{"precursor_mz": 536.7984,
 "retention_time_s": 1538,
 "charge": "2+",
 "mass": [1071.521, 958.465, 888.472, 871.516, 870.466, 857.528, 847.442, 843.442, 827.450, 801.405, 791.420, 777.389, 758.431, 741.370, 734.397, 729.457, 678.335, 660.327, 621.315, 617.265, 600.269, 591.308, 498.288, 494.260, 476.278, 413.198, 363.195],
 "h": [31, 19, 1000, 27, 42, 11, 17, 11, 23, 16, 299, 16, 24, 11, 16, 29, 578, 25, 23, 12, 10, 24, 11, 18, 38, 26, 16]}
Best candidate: AIPLSDITSR
Est. probability: 99%
Formula: C46H81N13O16
Mass error: -9.5 ppm
Share of listed intensity explained: 86%
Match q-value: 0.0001
Protein match: Proteasome subunit alpha type (PDIGIT_LOCUS4016, A0A9W4XSC1)
Species: Periconia digitata
Precursor neutral mass: 1071.582 Da
Residues the ladder does not order: A1-I2, T8-R10
Explained peaks:
y3+	363.20
y4+	476.28
y5+	591.31
y6+	678.34
y7+	791.42
y8+	888.47
y6-H2O+	660.33
y8-H2O+	870.47
int PLSD	413.20

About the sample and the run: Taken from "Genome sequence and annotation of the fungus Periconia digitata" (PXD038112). Sample species: Periconia digitata. Recorded for this sample: strain: Y3 (CNCM I-4278); material: mycelium. Protease for the digest: trypsin. The instrument in this experiment was timsTOF Pro.